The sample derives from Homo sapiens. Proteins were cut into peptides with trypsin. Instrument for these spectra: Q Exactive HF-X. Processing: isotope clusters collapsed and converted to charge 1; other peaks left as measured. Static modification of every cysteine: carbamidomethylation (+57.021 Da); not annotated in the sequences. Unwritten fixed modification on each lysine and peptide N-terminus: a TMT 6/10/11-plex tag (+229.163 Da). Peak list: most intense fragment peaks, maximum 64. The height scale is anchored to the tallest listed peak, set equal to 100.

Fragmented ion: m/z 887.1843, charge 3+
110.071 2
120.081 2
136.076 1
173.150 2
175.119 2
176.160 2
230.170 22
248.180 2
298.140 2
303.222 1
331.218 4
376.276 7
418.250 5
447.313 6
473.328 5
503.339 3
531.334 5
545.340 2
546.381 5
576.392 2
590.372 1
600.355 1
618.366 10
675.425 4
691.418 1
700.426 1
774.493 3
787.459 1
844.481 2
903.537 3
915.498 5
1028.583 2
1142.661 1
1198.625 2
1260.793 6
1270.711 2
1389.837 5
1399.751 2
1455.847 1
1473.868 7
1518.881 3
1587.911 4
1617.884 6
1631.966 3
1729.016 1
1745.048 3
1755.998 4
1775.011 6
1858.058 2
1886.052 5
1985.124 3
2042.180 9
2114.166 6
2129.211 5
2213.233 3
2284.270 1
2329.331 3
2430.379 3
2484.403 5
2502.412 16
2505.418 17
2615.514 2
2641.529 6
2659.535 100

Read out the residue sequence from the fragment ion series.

The precursor is at m/z 887.1843, its charge is 3+, and its neutral mass is 2658.531 Da.

y ions: C-terminus first, starting mass water plus a proton (19.018):
y1 376.276: +357.258 = K(+229.16)
y2 447.313: +71.037 = A
y3 546.381: +99.068 = V
y4 675.425: +129.044 = E
y5 774.493: +99.068 = V
y6 903.537: +129.044 = E
y7 1260.793: +357.256 = K(+229.16)
y8 1389.837: +129.044 = E
y9 1518.881: +129.044 = E
y10 1631.966: +113.085 = L/I
y11 1745.048: +113.082 = L/I
y ion 2042.180: +297.132 = an unread stretch
y ion 2129.211: +87.031 = S
y ion 2329.331: +200.120 = a gap, perhaps L/I + S, or T + V
Remainder from the last y ion to MH+: 330.21 = T with the terminal +229.16

b series | from N-terminus | start H+ (1.007):
b1 331.218: +330.211 = T with the terminal +229.16
b2 418.250: +87.032 = S
b3 531.334: +113.084 = L/I
b4 618.366: +87.032 = S
b ion 915.498: +297.132 = an unread stretch
b ion 1028.583: +113.085 = L/I
b ion 1270.711: +242.128 = a gap, perhaps E + L/I
b ion 1399.751: +129.040 = E
b ion 1886.052: +486.301 = a gap, perhaps E + K(+229.16)
b ion 1985.124: +99.072 = V
b ion 2114.166: +129.042 = E
b ion 2213.233: +99.067 = V
b ion 2284.270: +71.037 = A
Between the last b ion and the whole peptide (MH+ - H2O): 357.26 = K(+229.16)

Partial sequence: TSLS[297.132 Da]LLEEKEVEVAK. L stands for leucine or isoleucine, which have the same mass.

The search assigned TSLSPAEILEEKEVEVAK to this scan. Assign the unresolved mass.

297.132 = PAE (calculated 297.132)
Whole peptide: calculated 2658.530 Da, measured 2658.531.

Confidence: near certain, 99%
Explained peaks: 230.170 -> cleaved tag, 298.140 -> int PAE, 303.222 -> a(1), 331.218 -> b(1), 376.276 -> y(1), 418.250 -> b(2), 447.313 -> y(2), 503.339 -> a(3), 531.334 -> b(3), 546.381 -> y(3), 590.372 -> a(4), 600.355 -> b(4)-H2O, 618.366 -> b(4), 675.425 -> y(4), 774.493 -> y(5), 903.537 -> y(6), 915.498 -> b(7), 1028.583 -> b(8), 1260.793 -> y(7), 1270.711 -> b(10), 1389.837 -> y(8), 1399.751 -> b(11), 1518.881 -> y(9), 1631.966 -> y(10), 1745.048 -> y(11), 1858.058 -> a(13), 1886.052 -> b(13), 1985.124 -> b(14), 2042.180 -> y(14), 2114.166 -> b(15), 2129.211 -> y(15), 2213.233 -> b(16), 2284.270 -> b(17), 2329.331 -> y(17), 2659.535 -> parent